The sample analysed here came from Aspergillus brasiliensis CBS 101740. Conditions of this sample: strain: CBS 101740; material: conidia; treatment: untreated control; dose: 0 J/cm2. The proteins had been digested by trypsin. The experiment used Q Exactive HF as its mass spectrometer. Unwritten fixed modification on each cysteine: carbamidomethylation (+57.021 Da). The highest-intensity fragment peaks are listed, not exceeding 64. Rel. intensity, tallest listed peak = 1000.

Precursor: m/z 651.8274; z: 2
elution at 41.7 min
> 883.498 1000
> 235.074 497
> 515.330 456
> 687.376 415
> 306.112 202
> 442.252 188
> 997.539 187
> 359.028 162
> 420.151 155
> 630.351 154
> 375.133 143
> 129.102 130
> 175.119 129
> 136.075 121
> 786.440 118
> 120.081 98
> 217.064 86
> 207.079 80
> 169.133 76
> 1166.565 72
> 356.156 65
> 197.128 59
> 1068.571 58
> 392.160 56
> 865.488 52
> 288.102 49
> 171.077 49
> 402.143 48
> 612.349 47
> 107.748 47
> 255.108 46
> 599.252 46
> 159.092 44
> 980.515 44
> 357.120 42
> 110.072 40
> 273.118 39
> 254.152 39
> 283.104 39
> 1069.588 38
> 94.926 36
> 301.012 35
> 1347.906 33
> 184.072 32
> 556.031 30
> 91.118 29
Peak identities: 883.50 is y9, 235.07 is b2, 515.33 is y5, 687.38 is y7, 306.11 is b3, 442.25 is y9 2+, 997.54 is y10, 420.15 is b4, 630.35 is y6, 175.12 is y1, 786.44 is y8, 217.06 is b2-H2O, 207.08 is a2, 169.13 is internal PV-CO, 356.16 is b4-CH4SO, 197.13 is internal PV, 1068.57 is y11, 392.16 is a4, 288.10 is b3-H2O, 171.08 is b2-CH4SO, 402.14 is b4-H2O, 255.11 is internal SAN-H2O, 599.25 is b6-NH3, 980.52 is y10-NH3, 273.12 is internal SAN
Plausible peptides:
  M(ox)SANPVGN(deam)GGLLR, 0.99
Modified residues: oxidation on M1 and deamidation on N8; Explained intensity: 77%; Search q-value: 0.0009; Order taken from the database: M1-S2, G9-L12